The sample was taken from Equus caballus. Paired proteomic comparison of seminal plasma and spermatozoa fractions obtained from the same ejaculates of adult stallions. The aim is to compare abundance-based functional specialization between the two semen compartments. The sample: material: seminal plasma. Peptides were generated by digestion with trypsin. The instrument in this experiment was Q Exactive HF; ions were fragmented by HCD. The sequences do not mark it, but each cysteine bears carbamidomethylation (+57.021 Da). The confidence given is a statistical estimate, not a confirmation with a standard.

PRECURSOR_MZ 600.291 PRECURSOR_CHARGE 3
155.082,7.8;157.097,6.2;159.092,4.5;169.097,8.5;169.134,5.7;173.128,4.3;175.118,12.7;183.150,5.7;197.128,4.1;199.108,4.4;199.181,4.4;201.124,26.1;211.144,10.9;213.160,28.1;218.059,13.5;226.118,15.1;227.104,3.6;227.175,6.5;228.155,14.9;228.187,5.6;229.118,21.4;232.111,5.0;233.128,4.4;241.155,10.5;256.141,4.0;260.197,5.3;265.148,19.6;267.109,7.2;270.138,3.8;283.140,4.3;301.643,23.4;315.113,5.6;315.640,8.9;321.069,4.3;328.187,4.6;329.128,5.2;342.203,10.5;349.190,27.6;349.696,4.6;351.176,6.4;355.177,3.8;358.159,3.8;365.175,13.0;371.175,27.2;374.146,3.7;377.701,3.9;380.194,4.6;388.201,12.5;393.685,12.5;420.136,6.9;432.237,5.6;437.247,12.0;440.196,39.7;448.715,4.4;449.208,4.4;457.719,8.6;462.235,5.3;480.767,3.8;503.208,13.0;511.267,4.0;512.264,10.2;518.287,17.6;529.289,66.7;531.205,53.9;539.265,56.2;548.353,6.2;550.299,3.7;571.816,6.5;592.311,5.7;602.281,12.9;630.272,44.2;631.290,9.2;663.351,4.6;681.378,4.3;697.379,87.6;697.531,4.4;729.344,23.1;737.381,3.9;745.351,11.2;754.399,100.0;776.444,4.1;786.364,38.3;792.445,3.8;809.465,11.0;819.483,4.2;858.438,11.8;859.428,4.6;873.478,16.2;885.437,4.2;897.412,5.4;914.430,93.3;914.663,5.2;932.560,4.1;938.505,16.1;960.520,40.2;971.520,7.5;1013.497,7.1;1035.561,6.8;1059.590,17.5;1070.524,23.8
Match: [Delta:H(2)C(2)]-LACCVVGVCGPAPWAR (prob. 85%)
Bonds covered: 12 of 15 | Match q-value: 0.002 | Source protein: Superoxide dismutase [Cu-Zn] (SOD3, A0A9L0SUY6) | Protein's organism: Equus caballus
Ion assignments: 175.12 (y1); 432.24 (y3); 529.29 (y4); 265.15 (y4++); 697.38 (y6); 349.19 (y6++); 754.40 (y7); 377.70 (y7++); 914.43 (y8); 457.72 (y8++); 1013.50 (y9); 1070.52 (y10); 211.14 (b2); 371.18 (b3); 531.21 (b4); 630.27 (b5); 729.34 (b6); 786.36 (b7); 885.44 (b8); 512.26 (y4-NH3); 897.41 (y8-NH3); 449.21 (y8-NH3++); 183.15 (a2); 503.21 (a4); 602.28 (a5); 155.08 (internal GP); 157.10 (internal VG); 169.10 (internal PA); 218.06 (internal CG); 226.12 (internal GPA); 315.11 (internal CGP); 321.07 (internal CC); 355.18 (internal APW); 374.15 (internal GVCG); 420.14 (internal CCV); 159.09 (imm(W))